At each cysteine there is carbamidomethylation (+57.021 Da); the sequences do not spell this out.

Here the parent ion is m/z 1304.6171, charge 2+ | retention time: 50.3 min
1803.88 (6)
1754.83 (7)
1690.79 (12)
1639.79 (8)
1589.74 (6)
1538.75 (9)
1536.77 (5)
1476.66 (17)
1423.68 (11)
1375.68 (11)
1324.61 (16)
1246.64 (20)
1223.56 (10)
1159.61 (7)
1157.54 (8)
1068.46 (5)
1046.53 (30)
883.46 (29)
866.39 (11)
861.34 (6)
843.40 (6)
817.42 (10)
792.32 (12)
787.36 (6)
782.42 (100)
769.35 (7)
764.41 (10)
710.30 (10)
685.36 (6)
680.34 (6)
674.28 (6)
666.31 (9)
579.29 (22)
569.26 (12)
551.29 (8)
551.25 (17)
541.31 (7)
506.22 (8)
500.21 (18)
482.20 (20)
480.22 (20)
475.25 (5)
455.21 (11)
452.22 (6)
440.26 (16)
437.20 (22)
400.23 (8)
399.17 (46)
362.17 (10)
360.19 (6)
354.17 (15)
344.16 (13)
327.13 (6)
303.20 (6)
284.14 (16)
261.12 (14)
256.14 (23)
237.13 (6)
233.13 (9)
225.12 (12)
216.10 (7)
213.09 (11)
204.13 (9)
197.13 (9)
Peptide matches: {"DNTPYTIITIGFDKYGVACNMSK": 0.45, "DNTPYTIITLGFDKYGVACNMSK": 0.45}
Precursor neutral mass: 2607.220 Da
Peak assignments under the best match:
1803.88 (6) "y16"
1754.83 (7) "none"
1690.79 (12) "y15"
1639.79 (8) "none"
1589.74 (6) "y14"
1538.75 (9) "none"
1536.77 (5) "none"
1476.66 (17) "y13"
1423.68 (11) "none"
1375.68 (11) "none"
1324.61 (16) "none"
1246.64 (20) "none"
1223.56 (10) "none"
1159.61 (7) "none"
1157.54 (8) "y10"
1068.46 (5) "none"
1046.53 (30) "none"
883.46 (29) "none"
866.39 (11) "y8"
861.34 (6) "none"
843.40 (6) "none"
817.42 (10) "none"
792.32 (12) "none"
787.36 (6) "b7-H2O"
782.42 (100) "none"
769.35 (7) "none"
764.41 (10) "none"
710.30 (10) "y6"
685.36 (6) "none"
680.34 (6) "none"
674.28 (6) "b6-H2O"
666.31 (9) "none"
579.29 (22) "none"
569.26 (12) "none"
551.29 (8) "none"
551.25 (17) "none"
541.31 (7) "none"
506.22 (8) "none"
500.21 (18) "none"
482.20 (20) "none"
480.22 (20) "none"
475.25 (5) "none"
455.21 (11) "none"
452.22 (6) "none"
440.26 (16) "none"
437.20 (22) "none"
400.23 (8) "none"
399.17 (46) "none"
362.17 (10) "none"
360.19 (6) "none"
354.17 (15) "none"
344.16 (13) "none"
327.13 (6) "none"
303.20 (6) "none"
284.14 (16) "none"
261.12 (14) "none"
256.14 (23) "none"
237.13 (6) "none"
233.13 (9) "none"
225.12 (12) "none"
216.10 (7) "none"
213.09 (11) "none"
204.13 (9) "none"
197.13 (9) "none"

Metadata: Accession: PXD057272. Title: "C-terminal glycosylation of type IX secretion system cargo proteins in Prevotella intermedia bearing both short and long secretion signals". The sample was prepared from Prevotella intermedia ATCC 25611 = DSM 20706. Experimental condition: strain: ATCC 25611; medium: brain-heart infusion and tryptic soy broth with hemin, vitamin K and cysteine; time: 24 h growth. Enzymatic digestion was performed using trypsin. Spectra were acquired on Orbitrap Fusion Lumos.